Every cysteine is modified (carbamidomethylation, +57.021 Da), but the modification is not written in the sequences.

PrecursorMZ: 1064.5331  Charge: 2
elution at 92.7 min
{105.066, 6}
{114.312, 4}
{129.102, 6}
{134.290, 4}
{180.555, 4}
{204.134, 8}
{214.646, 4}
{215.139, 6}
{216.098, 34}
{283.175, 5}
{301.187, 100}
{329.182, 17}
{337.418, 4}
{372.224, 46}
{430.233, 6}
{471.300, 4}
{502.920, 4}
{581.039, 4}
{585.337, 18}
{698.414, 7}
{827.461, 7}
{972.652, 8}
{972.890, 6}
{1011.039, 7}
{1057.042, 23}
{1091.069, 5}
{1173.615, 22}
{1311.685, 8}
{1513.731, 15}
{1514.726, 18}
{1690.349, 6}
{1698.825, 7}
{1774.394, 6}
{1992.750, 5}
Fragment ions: 204.134 -> y2 +GK; 301.187 -> y3 +P; 372.224 -> y4 +A; 471.300 -> y5 +V; 585.337 -> y6 +N; 698.414 -> y7 +I; 827.461 -> y8 +E; 1311.685 -> y13; 1513.731 -> y15 +N[Deamidated]S; 1698.825 -> y17 +GQ; 216.098 -> b2 +SQ; 329.182 -> b3 +L; 430.233 -> b4 +T; 129.102 -> y1-H2O; 283.175 -> y3-H2O; 215.139 -> internal LT; 1514.726 -> y15 M+1
Proposed sequence: SQLTGQN[Deamidated]SGDVNVEINVAPGK, good, 90%; alternatively SQLTGQ[Deamidated]NSGDVNVEINVAPGK, speculative, 5%
PTMs: deamidation on N7
Chemical formula: C88H146N26O35
Calculated monoisotopic mass: 2127.0444 Da
Error: +3.4 ppm
Matched intensity: 72%
Organism: Homo sapiens
Measured neutral mass: 2127.052 Da
Residues the ladder does not order: S1-Q2, G5-Q6, N7-S8, G9-V13, G20-K21

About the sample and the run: Sample organism: Homo sapiens. The sample: method: Q Exactive, LC-MS/MS. Method used for fragmentation: HCD.